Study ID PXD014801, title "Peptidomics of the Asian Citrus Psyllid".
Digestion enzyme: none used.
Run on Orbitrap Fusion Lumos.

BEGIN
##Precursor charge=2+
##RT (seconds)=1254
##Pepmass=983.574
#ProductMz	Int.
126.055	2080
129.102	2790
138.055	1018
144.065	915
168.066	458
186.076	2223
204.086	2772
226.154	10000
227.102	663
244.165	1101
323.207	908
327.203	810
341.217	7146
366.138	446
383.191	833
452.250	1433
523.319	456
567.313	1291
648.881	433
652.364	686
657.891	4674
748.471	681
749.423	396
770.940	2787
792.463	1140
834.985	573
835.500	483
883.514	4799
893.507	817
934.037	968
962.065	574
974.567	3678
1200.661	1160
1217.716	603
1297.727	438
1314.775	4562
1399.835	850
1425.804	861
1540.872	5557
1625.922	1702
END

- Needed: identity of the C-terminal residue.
  K, that is, lysine.

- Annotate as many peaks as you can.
  129.102 (y1-H2O), 226.154 (y2-H2O), 227.102 (PE internal), 244.165 (y2), 323.207 (y3-H2O), 327.203 (TPK internal), 341.217 (y3), 452.250 (y4-H2O), 523.319 (b5), 567.313 (y5), 648.881 (y12-H2O(2+)), 652.364 (b6), 657.891 (y12(2+)), 749.423 (b7), 770.940 (y14(2+)), 792.463 (y7), 834.985 (y15(2+)), 883.514 (y16(2+)), 893.507 (y8), 934.037 (y17(2+)), 974.567 (b9), 1217.716 (y11), 1314.775 (y12), 1399.835 (b13), 1425.804 (y13-H2O), 1540.872 (y14), 1625.922 (b15)

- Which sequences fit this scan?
  - VTPKPEPPKVTPKPEPPK (very strong, 99%)

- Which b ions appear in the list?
  b5, b6, b7, b9, b13 and b15.

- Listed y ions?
  y2, y3, y5, y7, y8, y11, y12, y14, y15, y16 and y17.

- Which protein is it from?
  ER degradation-enhancing alpha-mannosidase-like protein 1 (LOC103510601, A0A3Q0IWM0), residues 385 to 402 (not unique: other genes encoding it, 1).

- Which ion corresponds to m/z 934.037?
  The peak at m/z 934.037 is assigned to y17(2+), which represents the last 17 residues (TPKPEPPKVTPKPEPPK), charge 2+.